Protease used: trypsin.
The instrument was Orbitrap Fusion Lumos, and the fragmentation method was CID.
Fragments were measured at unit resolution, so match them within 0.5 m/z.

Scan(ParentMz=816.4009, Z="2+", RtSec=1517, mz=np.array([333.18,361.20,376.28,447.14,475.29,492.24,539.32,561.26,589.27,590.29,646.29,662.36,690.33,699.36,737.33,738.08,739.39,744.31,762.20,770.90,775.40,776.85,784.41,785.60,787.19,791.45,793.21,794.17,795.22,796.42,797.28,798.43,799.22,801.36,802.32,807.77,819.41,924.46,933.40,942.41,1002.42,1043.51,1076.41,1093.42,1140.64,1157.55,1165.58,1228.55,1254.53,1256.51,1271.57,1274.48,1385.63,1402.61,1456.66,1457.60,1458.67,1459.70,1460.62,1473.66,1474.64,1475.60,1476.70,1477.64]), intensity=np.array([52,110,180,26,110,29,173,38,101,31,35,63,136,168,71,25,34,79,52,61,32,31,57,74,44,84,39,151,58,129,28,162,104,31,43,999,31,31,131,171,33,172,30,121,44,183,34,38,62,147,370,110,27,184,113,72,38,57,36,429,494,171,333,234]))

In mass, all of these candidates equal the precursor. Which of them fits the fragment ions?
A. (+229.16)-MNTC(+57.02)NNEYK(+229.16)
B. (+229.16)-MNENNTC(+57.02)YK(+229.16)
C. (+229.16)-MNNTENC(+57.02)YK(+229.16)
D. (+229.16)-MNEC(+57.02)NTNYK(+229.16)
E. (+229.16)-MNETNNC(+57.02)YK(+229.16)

Candidate C, (+229.16)-MNNTENC(+57.02)YK(+229.16).

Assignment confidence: 99%
Assigned peaks: a_1 333.18; b_1 361.20; y_1 376.28; b_2 475.29; y_2 539.32; a_3 561.26; b_3 589.27; b_3 13C 590.29; a_4 662.36; b_4 690.33; y_3 699.36; y_4-NH3 796.42; y_4-NH3 13C 797.28; b_5-H2O 801.36; b_5-NH3 802.32; prec-H2O++ 807.77; b_5 819.41; y_5-H2O 924.46; b_6 933.40; y_5 942.41; y_6 1043.51; b_7-NH3 1076.41; b_7 1093.42; y_7 1157.55; a_8 1228.55; y_8-NH3 1254.53; b_8 1256.51; y_8 1271.57